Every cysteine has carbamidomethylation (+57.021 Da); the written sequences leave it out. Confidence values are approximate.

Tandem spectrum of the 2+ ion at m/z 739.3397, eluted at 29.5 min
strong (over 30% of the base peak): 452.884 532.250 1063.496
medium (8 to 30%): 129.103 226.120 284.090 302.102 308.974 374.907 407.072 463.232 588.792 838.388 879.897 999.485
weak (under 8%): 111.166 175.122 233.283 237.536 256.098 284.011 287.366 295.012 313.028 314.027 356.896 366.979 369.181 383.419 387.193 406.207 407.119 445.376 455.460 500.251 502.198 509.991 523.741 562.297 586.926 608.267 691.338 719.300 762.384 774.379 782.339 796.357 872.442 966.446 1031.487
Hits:
- EGDLPQM[Oxidation]EVGSGSR (99%)
Modified residues: oxidation on M7; Precursor error: +9.0 ppm; From protein: EP300-interacting inhibitor of differentiation 1 (EID1, Q9Y6B2); Residues: 25-38; Species: Homo sapiens; Measured neutral mass: 1476.665 Da; Order not shown by the fragments: E1-D3, S11-S13
Assigned peaks: 175.122 -> y1, 406.207 -> y4, 463.232 -> y5, 562.297 -> y6, 691.338 -> y7, 838.388 -> y8, 966.446 -> y9, 1063.496 -> y10, 532.250 -> y10²⁺, 588.792 -> y11²⁺, 302.102 -> b3, 774.379 -> y8-CH4SO, 500.251 -> y10-CH4SO²⁺, 523.741 -> y10-NH3²⁺, 284.090 -> b3-H2O, 226.120 -> internal-PQ

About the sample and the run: Sample origin: Homo sapiens. For these spectra the fragmentation method was HCD.